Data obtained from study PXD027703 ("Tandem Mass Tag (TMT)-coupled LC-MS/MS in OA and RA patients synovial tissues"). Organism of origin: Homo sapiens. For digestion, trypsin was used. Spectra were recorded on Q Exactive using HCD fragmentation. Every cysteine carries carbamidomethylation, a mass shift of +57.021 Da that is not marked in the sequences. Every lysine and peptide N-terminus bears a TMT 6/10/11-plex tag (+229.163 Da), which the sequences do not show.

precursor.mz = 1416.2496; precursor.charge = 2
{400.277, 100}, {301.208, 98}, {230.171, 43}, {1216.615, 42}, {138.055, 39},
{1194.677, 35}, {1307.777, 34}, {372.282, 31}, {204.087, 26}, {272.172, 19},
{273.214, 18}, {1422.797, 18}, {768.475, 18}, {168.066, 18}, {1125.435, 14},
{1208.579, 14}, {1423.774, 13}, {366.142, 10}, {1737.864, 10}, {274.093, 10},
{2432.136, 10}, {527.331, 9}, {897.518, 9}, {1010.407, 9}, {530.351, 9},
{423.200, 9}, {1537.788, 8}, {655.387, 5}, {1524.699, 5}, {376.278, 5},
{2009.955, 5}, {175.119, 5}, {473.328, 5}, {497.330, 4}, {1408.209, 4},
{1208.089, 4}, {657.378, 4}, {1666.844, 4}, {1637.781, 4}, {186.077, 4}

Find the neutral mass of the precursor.
First m/z − 1.00728, then × 2: 2830.485 Da.

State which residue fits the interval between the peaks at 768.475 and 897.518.
For a gap of 129.043, the match is glutamate (E), with residue mass 129.043.

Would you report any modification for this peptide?
Nope.

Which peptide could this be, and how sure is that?
AVPPNNSNAAEDDLPTVELQGVVPR
How sure: 0.99
Other contenders: n/a

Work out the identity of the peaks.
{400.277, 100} b2, {301.208, 98} b1, {230.171, 43} cleaved tag, {1216.615, 42} y23++, {138.055, 39} unassigned,
{1194.677, 35} y11, {1307.777, 34} y12, {372.282, 31} a2, {204.087, 26} unassigned, {272.172, 19} y2,
{273.214, 18} a1, {1422.797, 18} y13, {768.475, 18} y7, {168.066, 18} unassigned, {1125.435, 14} unassigned,
{1208.579, 14} unassigned, {1423.774, 13} unassigned, {366.142, 10} unassigned, {1737.864, 10} unassigned, {274.093, 10} unassigned,
{2432.136, 10} unassigned, {527.331, 9} y5, {897.518, 9} y8, {1010.407, 9} unassigned, {530.351, 9} unassigned,
{423.200, 9} int PPNN, {1537.788, 8} unassigned, {655.387, 5} y6, {1524.699, 5} unassigned, {376.278, 5} unassigned,
{2009.955, 5} unassigned, {175.119, 5} y1, {473.328, 5} unassigned, {497.330, 4} b3, {1408.209, 4} unassigned,
{1208.089, 4} y23-NH3++, {657.378, 4} unassigned, {1666.844, 4} unassigned, {1637.781, 4} unassigned, {186.077, 4} unassigned

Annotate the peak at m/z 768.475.
Peak at m/z 768.475, assigned y7: the last 7 residues (LQGVVPR), charge 1+.

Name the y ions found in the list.
y1, y2, y5, y6, y7, y8, y11, y12, y13 and y23.

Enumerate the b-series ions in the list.
b1, b2 and b3.